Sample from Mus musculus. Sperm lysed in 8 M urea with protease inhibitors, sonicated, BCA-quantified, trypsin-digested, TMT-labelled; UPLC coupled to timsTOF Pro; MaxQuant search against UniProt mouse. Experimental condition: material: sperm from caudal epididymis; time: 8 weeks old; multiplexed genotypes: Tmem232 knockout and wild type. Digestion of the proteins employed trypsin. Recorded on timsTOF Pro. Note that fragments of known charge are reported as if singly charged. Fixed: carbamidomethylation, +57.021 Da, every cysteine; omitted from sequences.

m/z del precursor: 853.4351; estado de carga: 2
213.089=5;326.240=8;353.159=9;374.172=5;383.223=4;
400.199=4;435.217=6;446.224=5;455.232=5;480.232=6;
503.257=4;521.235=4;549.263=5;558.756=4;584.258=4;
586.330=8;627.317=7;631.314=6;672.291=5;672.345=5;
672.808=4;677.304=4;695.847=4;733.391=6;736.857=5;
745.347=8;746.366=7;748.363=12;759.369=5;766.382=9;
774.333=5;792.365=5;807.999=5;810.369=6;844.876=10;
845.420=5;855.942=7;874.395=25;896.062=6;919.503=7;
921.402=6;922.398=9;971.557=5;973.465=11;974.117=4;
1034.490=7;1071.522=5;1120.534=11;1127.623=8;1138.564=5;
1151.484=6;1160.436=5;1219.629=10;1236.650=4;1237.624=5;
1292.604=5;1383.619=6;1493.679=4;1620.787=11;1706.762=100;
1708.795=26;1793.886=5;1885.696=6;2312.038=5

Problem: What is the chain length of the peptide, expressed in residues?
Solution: Length: 15 residues.

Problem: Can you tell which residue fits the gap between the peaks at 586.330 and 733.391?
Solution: It works out to 147.061, which fits phenylalanine (F) (residue mass 147.068).

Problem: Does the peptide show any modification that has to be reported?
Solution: No reportable modification.

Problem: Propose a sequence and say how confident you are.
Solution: VLLMEFVEGGQVNDR
Confidence: very high, 99%
Next best: none in contention

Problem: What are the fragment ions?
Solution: y4 503.257, y5 631.314, y7 745.347, y8 874.395, y9 973.465, y10 1120.534, y13 1493.679, b3 326.240, b5 586.330, b6 733.391

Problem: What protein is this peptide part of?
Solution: AarF domain-containing protein kinase 1 (Adck1, Q9D0L4), residues 260 to 274.

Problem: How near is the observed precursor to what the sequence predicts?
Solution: m/z (calc) = 853.4325; error = +3.0 ppm.

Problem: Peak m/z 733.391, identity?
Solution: m/z 733.391 represents b6, namely the first 6 residues (VLLMEF), charge 1+.